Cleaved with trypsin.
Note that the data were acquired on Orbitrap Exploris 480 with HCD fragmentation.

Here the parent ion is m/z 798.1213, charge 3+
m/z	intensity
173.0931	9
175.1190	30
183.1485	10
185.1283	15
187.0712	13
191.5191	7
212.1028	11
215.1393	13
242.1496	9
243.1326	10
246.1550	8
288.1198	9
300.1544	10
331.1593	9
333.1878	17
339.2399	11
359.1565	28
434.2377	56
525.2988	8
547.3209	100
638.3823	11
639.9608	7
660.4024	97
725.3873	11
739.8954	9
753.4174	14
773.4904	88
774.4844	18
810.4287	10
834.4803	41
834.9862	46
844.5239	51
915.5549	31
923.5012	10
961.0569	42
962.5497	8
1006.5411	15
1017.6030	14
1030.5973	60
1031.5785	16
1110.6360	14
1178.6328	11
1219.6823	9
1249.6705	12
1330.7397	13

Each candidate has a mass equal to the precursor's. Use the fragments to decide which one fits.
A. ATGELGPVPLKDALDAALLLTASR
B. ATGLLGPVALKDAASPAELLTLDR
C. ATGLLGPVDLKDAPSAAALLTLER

ATGELGPVPLKDALDAALLLTASR, choice A. In terms of matched b and y ions, the counts are 19 for A, 3 for B and 3 for C.

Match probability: 99%
Assigned peaks: 173.0931: b(2); 175.1190: y(1); 185.1283: internal AL; 187.0712: internal GE; 212.1028: b(3)-H2O; 215.1393: internal LT; 243.1326: internal EL; 288.1198: internal TGE; 300.1544: internal GEL; 331.1593: a(4); 333.1878: y(3); 339.2399: internal PLK; 359.1565: b(4); 434.2377: y(4); 547.3209: y(5); 660.4024: y(6); 725.3873: b(8); 773.4904: y(7); 810.4287: b(17)^2+; 834.4803: y(16)^2+; 834.9862: y(16)^2+ M+1; 844.5239: y(8); 915.5549: y(9); 961.0569: y(19)^2+; 1017.6030: y(20)^2+; 1030.5973: y(10); 1110.6360: y(22)^2+; 1178.6328: b(12); 1249.6705: b(13)